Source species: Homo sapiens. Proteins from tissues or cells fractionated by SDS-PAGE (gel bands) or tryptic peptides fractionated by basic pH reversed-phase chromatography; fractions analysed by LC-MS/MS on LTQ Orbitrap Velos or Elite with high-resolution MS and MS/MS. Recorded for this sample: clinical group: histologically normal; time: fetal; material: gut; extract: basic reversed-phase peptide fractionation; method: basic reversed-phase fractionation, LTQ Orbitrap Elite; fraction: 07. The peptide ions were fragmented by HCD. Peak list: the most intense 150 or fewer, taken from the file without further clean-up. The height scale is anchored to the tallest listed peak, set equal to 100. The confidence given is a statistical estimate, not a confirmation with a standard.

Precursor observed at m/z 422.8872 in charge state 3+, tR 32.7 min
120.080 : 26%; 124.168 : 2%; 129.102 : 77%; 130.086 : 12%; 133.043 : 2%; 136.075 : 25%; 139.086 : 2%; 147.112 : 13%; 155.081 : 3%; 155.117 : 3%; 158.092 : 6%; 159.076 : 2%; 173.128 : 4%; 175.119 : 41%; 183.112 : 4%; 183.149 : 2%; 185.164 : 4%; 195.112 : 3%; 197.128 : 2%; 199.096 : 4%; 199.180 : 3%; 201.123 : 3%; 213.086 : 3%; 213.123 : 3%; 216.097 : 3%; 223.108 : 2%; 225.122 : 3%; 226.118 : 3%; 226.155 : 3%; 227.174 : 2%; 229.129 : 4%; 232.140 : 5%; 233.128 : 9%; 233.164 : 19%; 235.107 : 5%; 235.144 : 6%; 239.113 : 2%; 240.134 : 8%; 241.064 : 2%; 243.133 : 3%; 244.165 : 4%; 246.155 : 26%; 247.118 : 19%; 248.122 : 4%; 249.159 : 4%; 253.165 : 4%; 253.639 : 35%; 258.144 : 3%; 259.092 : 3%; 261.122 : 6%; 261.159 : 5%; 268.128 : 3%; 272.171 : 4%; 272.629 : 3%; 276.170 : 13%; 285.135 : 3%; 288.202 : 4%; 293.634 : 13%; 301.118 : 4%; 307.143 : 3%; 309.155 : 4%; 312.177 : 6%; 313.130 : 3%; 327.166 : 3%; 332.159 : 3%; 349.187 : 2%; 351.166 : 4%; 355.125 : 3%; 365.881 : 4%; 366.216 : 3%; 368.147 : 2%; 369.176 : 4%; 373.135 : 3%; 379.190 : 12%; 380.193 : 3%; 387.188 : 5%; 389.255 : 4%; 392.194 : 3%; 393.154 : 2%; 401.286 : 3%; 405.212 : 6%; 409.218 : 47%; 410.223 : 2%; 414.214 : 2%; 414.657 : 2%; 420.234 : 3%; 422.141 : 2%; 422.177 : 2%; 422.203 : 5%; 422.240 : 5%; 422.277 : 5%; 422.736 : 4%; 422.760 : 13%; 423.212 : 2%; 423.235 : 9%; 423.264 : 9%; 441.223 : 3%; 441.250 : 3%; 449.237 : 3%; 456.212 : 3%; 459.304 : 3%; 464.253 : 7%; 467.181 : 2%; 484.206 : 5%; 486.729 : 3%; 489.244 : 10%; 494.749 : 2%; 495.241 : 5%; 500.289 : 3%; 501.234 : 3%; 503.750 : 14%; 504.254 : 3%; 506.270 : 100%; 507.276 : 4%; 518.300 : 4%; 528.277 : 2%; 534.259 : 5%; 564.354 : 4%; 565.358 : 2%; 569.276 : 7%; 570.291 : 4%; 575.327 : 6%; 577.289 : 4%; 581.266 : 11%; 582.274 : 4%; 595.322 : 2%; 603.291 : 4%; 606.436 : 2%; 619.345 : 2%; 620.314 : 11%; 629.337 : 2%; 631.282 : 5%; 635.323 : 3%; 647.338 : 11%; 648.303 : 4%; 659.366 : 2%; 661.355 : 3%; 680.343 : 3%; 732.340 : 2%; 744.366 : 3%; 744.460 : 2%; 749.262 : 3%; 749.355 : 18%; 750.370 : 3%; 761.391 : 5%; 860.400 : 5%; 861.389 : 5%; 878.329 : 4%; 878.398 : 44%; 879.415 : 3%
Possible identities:
1. LFKEENPYAR, 99%
PTMs: none
Formula: C58H87N15O17
Monoisotopic mass: 1265.6404 Da
Intensity explained: 52%
From protein: Pituitary tumor-transforming gene 1 protein-interacting protein (PTTG1IP, P53801)
Precursor neutral mass: 1265.640 Da
Identified fragments:
- y1, 175.12
- y2, 246.16
- y3, 409.22
- y4, 506.27
- y4²⁺, 253.64
- y5, 620.31
- y6, 749.36
- y7, 878.40
- y8²⁺, 503.75
- y9²⁺, 577.29
- b2, 261.16
- b3, 389.26
- b4, 518.30
- b5, 647.34
- y1-NH3, 158.09
- y2-NH3, 229.13
- y3-NH3, 392.19
- y4-NH3, 489.24
- y5-NH3, 603.29
- y8-H2O²⁺, 494.75
- y8-NH3²⁺, 495.24
- b4-H2O, 500.29
- a2, 233.16
- a5, 619.35
- internal PY-CO, 233.13
- internal YA, 235.11
- internal KE-H2O, 240.13
- internal KE, 258.14
- internal EE, 259.09
- internal PY, 261.12
- internal FK, 276.17
- internal PYA, 332.16
- internal EEN-H2O, 355.13
- internal KEE-H2O, 369.18
- internal EEN, 373.14
- internal KEE, 387.19
- internal FKE, 405.21
- internal FKEE, 534.26
- immonium F, 120.08
- immonium Y, 136.08
- y3 M+1, 410.22
- y8²⁺ M+1, 504.25
- y4 M+1, 507.28